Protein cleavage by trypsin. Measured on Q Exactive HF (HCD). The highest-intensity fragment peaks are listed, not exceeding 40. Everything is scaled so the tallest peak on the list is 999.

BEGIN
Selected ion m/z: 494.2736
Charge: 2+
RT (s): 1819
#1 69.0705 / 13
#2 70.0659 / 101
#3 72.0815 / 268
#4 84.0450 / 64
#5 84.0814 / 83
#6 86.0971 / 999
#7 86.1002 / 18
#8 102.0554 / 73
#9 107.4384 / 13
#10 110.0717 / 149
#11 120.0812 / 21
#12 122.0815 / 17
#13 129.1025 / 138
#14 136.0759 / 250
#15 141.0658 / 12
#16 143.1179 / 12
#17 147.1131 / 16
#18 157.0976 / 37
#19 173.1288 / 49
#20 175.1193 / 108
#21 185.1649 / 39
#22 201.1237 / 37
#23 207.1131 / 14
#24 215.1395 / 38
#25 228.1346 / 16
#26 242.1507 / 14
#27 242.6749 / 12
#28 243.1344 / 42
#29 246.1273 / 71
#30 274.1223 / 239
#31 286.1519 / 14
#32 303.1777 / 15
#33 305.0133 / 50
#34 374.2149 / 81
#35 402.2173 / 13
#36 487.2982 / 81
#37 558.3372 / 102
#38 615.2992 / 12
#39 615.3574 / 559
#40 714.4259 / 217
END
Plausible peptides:
* CGIVGAIAQR (99%)
Modified residues: none
Calculated monoisotopic mass: 986.5331 Da
Precursor error: -0.5 ppm
Bonds covered: 7 of 9
Neutral mass: 986.533 Da
Order not shown by the fragments: C1-I3
Fragment assignments: 86.0971: Imm-L/I; 615.3574: y6; 72.0815: Imm-V; 274.1223: b3; 714.4259: y7; 129.1025: internal VG-CO; 175.1193: y1; 558.3372: y5; 374.2149: y3; 487.2982: y4; 246.1273: a3; 84.0450: Imm-Q-NH3; 157.0976: internal VG; 228.1346: internal VGA; 303.1777: y2; 286.1519: y2-NH3; 242.1507: internal GAI